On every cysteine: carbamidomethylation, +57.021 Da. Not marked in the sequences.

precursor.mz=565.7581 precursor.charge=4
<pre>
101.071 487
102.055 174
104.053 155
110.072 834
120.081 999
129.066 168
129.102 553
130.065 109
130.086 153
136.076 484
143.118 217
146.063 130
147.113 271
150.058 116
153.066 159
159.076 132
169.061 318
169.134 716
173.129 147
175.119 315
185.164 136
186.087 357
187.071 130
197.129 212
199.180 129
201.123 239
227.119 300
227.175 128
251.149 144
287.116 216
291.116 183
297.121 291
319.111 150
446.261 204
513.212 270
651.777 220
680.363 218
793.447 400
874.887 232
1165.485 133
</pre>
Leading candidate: EGQPVGEFIHCLQNHPEHM picked at isotope +1
Confidence in the match: 90%
Other candidates: none
Theoretical neutral mass: 2257.9997 Da | Intensity explained: 43% | Source protein: Glycerol-3-phosphate dehydrogenase [NAD(+)], cytoplasmic (GPD1, P21695) | Taxon: Homo sapiens | Measured neutral mass: 2259.003 Da (M+1 peak)
Peaks accounted for:
101.07: immonium Q
102.06: a1
104.05: immonium M
110.07: immonium H
120.08: immonium F
150.06: y1
159.08: a2
169.06: b2-H2O
187.07: b2
287.12: y2
297.12: b3-H2O
513.21: y4
651.78: y10++
874.89: y14++
1165.49: y9

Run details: The sample under study is from Homo sapiens. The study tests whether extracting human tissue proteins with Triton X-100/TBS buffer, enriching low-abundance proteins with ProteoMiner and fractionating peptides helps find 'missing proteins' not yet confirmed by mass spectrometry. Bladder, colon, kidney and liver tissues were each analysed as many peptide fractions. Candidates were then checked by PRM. Sample conditions: material: liver tissue; method: LC-MS/MS, Q Exactive HF. Precursor fragmentation: HCD.